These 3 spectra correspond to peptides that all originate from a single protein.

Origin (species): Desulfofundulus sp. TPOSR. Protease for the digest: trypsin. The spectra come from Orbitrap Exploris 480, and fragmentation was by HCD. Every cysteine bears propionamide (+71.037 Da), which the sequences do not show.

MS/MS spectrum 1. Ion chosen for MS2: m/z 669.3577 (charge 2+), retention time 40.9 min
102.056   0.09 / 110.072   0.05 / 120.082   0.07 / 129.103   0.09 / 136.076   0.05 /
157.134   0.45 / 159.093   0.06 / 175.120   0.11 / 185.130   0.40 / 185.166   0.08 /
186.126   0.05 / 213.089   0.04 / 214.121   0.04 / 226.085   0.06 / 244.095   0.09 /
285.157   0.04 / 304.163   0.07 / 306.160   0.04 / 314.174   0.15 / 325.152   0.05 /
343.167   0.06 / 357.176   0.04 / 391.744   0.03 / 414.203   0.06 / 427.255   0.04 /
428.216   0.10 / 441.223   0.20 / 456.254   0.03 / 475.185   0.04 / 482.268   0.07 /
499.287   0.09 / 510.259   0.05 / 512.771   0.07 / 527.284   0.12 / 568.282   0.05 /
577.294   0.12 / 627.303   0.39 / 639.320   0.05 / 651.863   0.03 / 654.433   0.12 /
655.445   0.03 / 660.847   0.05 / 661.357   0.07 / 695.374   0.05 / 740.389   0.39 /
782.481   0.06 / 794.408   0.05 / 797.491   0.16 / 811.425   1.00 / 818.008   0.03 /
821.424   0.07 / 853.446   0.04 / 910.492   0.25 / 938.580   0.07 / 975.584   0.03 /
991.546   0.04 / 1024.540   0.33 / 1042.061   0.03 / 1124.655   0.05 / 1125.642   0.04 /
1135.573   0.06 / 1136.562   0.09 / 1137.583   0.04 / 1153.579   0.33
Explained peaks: y_1+ at 175.120, y_2+ at 304.163, y_3+ at 441.223, y_4+ at 627.303, y_5+ at 740.389, y_6+ at 811.425, y_7+ at 910.492, y_8+ at 1024.540, y_8++ at 512.771, y_9+ at 1153.579, y_9++ at 577.294, b_2+ at 185.130, b_3+ at 314.174, b_4+ at 428.216, b_5+ at 527.284, y_9-H2O+ at 1135.573, y_9-NH3+ at 1136.562, b_5-NH3+ at 510.259, a_2+ at 157.134, a_5+ at 499.287, parent-NH3++ at 660.847, int. NV-CO at 186.126, int. NV at 214.121, int. EN-H2O at 226.085, int. EN at 244.095, int. NVA at 285.157, int. LEN at 357.176, int. ENVA at 414.203, imm. E at 102.056, imm. H at 110.072, imm. W at 159.093
Suggested sequence: ALENVALWHER (99%)

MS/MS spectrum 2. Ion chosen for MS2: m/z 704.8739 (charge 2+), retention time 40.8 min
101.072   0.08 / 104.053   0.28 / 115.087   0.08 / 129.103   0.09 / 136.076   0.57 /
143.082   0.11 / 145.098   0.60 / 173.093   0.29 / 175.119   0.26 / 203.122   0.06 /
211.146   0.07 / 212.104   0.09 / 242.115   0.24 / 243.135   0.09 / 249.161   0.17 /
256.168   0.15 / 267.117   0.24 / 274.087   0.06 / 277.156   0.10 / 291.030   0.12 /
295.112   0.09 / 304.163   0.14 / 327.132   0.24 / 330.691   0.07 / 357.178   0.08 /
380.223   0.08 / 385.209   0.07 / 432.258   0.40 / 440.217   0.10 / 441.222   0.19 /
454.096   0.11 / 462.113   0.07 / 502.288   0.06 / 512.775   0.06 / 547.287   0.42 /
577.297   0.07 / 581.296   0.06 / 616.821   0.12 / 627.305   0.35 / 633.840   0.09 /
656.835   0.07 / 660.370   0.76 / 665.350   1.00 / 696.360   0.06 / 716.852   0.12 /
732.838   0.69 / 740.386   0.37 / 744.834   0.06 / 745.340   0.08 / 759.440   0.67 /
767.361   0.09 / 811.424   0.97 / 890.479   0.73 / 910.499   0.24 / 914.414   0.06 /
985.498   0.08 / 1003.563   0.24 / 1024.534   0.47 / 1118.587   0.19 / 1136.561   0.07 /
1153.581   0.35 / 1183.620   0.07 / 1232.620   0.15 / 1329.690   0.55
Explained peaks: y_1+ at 175.119, y_2+ at 304.163, y_3+ at 441.222, y_4+ at 627.305, y_5+ at 740.386, y_6+ at 811.424, y_7+ at 910.499, y_8+ at 1024.534, y_8++ at 512.775, y_9+ at 1153.581, y_9++ at 577.297, y_10++ at 633.840, b_2+ at 143.082, b_3+ at 256.168, b_4+ at 385.209, y_9-NH3+ at 1136.561, b_6-NH3+ at 581.296, a_2+ at 115.087, parent-NH3++ at 696.360, int. LEN at 357.178
Suggested sequence: AALENVALWHER (99%)

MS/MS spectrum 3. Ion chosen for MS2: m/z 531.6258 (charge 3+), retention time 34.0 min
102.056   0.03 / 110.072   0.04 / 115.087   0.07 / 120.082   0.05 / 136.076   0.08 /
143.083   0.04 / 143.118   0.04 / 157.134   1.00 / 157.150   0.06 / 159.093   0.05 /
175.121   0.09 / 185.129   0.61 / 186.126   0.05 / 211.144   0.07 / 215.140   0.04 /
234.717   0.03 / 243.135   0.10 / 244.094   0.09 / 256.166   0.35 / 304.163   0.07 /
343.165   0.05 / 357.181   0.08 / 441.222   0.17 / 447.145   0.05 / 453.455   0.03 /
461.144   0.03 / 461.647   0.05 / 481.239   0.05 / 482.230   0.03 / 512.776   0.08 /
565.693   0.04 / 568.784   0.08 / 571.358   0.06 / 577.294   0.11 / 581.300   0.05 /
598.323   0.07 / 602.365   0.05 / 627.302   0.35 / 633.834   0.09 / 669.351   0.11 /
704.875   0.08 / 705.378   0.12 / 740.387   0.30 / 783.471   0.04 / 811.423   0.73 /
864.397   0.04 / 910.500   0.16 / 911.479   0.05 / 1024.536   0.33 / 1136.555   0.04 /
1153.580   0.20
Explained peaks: y_1+ at 175.121, y_2+ at 304.163, y_3+ at 441.222, y_4+ at 627.302, y_5+ at 740.387, y_6+ at 811.423, y_7+ at 910.500, y_8+ at 1024.536, y_8++ at 512.776, y_9+ at 1153.580, y_9++ at 577.294, y_10++ at 633.834, y_11++ at 669.351, y_12++ at 704.875, b_2+ at 185.129, b_3+ at 256.166, y_9-NH3+ at 1136.555, y_9-NH3++ at 568.784, a_2+ at 157.134, int. AA-CO at 115.087, int. AA at 143.083, int. LE-CO at 215.140, int. LE at 243.135, int. EN at 244.094, int. ENV at 343.165, int. LEN at 357.181, imm. E at 102.056, imm. H at 110.072, imm. W at 159.093, y_12++ M+1 at 705.378
Suggested sequence: ALAALENVALWHER (99%)

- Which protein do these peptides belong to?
  Adenylosuccinate lyase (SAMN02745219_02436, A0A1M6IVM6, Desulfofundulus thermosubterraneus).

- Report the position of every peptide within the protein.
  ALAALENVALWHER (288-301), AALENVALWHER (290-301), ALENVALWHER (291-301).

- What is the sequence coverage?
  The protein has 430 residues and they cover 14 of them (3%).